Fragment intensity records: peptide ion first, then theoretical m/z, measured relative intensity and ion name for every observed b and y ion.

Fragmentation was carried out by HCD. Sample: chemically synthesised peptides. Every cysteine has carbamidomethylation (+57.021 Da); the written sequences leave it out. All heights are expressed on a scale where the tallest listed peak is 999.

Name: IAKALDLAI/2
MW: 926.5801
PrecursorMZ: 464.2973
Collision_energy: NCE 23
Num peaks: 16
132.102 773 y1
185.128 150 b2
203.139 389 y2
306.689 11 b6++
313.223 24 b3
316.223 19 y3
363.231 189 b7++
384.261 44 b4
398.750 252 b8++
431.250 29 y4
497.345 100 b5
612.372 394 b6
725.456 675 b7
743.466 207 y7
796.493 999 b8
814.503 164 y8

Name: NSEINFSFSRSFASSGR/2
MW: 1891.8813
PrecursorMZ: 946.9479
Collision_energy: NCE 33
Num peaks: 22
175.119 458 y1
202.082 870 b2
232.140 133 y2
319.172 114 y3
331.125 999 b3
406.204 209 y4
444.209 357 b4
477.242 169 y5
551.275 140 y10++
558.252 60 b5
594.791 156 y11++
624.310 213 y6
668.326 238 y12++
705.320 134 b6
711.342 471 y7
725.347 135 y13++
781.889 934 y14++
846.410 117 y15++
889.926 153 y16++
939.421 169 b8
1182.554 134 b10
1718.777 40 b16

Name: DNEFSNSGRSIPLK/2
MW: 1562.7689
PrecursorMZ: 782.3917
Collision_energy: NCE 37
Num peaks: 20
147.113 558 y1
230.077 999 b2
260.197 314 y2
357.250 777 y3
359.120 539 b3
470.334 34 y4
506.188 46 b4
557.366 11 y5
603.336 51 y11++
713.467 13 y6
770.488 110 y7
857.520 177 y8
971.563 257 y9
1007.418 119 b9
1058.595 685 y10
1094.450 362 b10
1205.664 348 y11
1207.534 245 b11
1334.706 76 y12
1417.671 32 b13

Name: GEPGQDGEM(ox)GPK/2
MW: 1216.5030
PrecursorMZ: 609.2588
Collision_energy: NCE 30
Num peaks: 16
187.071 26 b2
244.166 6 y2
301.187 10 y3
341.146 4 b4
439.190 12 y8++
448.222 12 y4
467.700 3 y9++
469.204 5 b5
516.227 999 y10++
577.265 5 y5
584.231 5 b6
634.286 49 y6
749.313 57 y7
877.372 25 y8
934.393 69 y9
1031.446 63 y10

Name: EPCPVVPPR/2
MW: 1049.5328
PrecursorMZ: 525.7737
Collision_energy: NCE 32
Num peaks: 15
175.119 94 y1
227.103 15 b2
272.172 30 y2
332.711 181 y6++
369.224 999 y3
387.133 47 b3
412.726 117 y7++
461.252 26 y8++
468.293 301 y4
484.186 5 b4
567.361 110 y5
583.254 5 b5
664.414 685 y6
682.323 5 b6
824.445 118 y7

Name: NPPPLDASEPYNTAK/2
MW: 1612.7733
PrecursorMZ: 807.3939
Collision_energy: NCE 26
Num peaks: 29
147.113 16 y1
212.103 78 b2
218.150 16 y2
309.156 63 b3
319.198 13 y3
406.208 1 b4
433.241 9 y4
519.293 5 b5
596.304 2 y5
634.320 10 b6
653.320 46 y12++
693.357 102 y6
701.846 999 y13++
705.357 3 b7
750.372 375 y14++
792.389 2 b8
822.399 14 y7
909.431 34 y8
921.431 11 b9
980.468 47 y9
1018.484 1 b10
1095.495 25 y10
1181.547 2 b11
1208.579 9 y11
1295.590 2 b12
1305.632 86 y12
1396.638 1 b13
1402.685 183 y13
1467.675 2 b14

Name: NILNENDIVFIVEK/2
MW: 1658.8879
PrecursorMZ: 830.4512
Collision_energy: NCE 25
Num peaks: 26
147.113 112 y1
228.134 999 b2
276.155 148 y2
341.218 376 b3
375.224 358 y3
455.261 70 b4
488.308 154 y4
584.304 98 b5
635.376 280 y5
660.346 41 y11++
698.347 16 b6
716.888 277 y12++
734.445 218 y6
773.430 24 y13++
813.374 25 b7
847.529 95 y7
926.458 19 b8
962.556 109 y8
1025.526 45 b9
1076.599 269 y9
1172.595 29 b10
1205.641 268 y10
1285.679 39 b11
1319.684 739 y11
1384.747 12 b12
1432.768 604 y12